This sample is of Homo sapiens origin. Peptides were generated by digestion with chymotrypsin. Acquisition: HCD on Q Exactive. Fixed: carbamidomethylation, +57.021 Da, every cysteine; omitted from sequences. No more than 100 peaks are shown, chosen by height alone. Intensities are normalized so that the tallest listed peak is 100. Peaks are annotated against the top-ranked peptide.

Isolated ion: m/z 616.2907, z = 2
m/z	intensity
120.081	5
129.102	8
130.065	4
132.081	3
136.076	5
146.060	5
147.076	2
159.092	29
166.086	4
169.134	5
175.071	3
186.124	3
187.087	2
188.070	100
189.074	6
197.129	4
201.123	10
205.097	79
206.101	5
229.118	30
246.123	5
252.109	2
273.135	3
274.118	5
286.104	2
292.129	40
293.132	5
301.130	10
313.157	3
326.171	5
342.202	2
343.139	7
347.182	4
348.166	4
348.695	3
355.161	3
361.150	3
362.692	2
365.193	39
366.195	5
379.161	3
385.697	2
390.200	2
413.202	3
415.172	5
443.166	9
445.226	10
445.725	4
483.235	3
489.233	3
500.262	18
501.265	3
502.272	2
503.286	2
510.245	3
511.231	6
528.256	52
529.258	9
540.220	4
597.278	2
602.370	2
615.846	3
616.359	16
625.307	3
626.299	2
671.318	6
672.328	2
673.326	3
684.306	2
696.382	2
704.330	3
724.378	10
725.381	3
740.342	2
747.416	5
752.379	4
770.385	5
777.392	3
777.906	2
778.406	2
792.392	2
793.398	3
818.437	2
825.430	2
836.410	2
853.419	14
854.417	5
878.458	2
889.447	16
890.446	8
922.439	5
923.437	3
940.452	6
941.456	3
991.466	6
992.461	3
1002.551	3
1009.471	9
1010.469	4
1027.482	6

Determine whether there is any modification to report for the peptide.
No, none.

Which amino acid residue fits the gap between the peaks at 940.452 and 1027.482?
Subtraction gives 87.030, which matches the residue mass of serine (S) (87.032).

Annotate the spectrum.
y1 = 205.10, y2 = 292.13, y3 = 379.16, y6 = 704.33, b3 = 365.19, b4 = 528.26, b5 = 625.31, b5 2+ = 313.16, b6 = 724.38, b6 2+ = 362.69, b7 = 853.42, b8 = 940.45, b9 = 1027.48, y1-H2O = 187.09, y2-H2O = 274.12, y3-H2O = 361.15, b3-H2O = 347.18, b3-NH3 = 348.17, b4-H2O = 510.25, b4-NH3 = 511.23, b8-H2O = 922.44, b9-H2O = 1009.47, a4 = 500.26, a6 = 696.38, a7 = 825.43, internal SS-CO = 147.08, internal PV-CO = 169.13, internal SS = 175.07, internal PV = 197.13, internal VE-CO = 201.12, internal VE = 229.12, internal NH = 252.11, internal HY-CO = 273.14, internal HY = 301.13, internal PVE = 326.17, internal PVES = 413.20, internal NHY = 415.17, internal YPVE = 489.23, immonium Y = 136.08, immonium W = 159.09, y1 iso1 = 206.10, y2 iso1 = 293.13, b3 iso1 = 366.20, a4 iso1 = 501.27, a4 iso2 = 502.27, b4 iso1 = 529.26, b6 iso1 = 725.38, b7 iso1 = 854.42, b8-H2O iso1 = 923.44, b8 iso1 = 941.46, b9-H2O iso1 = 1010.47

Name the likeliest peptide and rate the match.
#1 LNHYPVESSW [almost certain, 99%]

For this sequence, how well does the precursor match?
A theoretical m/z of 616.2907 puts the error at -0.1 ppm.